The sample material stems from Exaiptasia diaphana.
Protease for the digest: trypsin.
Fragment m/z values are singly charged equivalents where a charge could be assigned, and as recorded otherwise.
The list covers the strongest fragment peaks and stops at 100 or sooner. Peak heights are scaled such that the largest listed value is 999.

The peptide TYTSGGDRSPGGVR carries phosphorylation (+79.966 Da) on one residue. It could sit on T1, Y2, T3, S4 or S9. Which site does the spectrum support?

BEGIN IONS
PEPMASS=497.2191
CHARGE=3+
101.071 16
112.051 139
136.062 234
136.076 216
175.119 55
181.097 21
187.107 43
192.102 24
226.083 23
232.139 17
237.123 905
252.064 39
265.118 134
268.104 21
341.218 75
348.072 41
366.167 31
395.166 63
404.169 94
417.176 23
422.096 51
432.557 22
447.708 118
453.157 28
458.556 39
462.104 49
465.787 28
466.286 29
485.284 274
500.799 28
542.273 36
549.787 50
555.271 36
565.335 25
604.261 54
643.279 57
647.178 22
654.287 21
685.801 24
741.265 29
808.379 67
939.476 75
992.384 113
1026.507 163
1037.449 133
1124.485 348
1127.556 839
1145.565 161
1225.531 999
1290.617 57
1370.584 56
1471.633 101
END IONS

When tested against y7 at 808.379 and y10 at 1037.449, the placement at S9 holds and the placement at S4 does not. Evidence: y7 at 808.379, y10 at 1037.449 and y11 at 1124.485. Fits S9. Does not fit T3. S9, not Y2, is consistent with b2 at 265.118, y11 at 1124.485 and y12 at 1225.531. The site is S9: TYTSGGDRS(+79.97)PGGVR.

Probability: 0.98
Peak assignments: y12 1225.531; a2 237.123; y12-H3PO4 1127.556; y11 1124.485; y5 485.284; Imm-Y 136.076; y11-H3PO4 1026.507; b2 265.118; y10 1037.449; y10-H3PO4 939.476; y7 808.379; y13-H3PO4 1290.617; y13-H2O 1370.584; y1 175.119; y12-H2O(2+) 604.261; b3 366.167; y13-H2O(2+) 685.801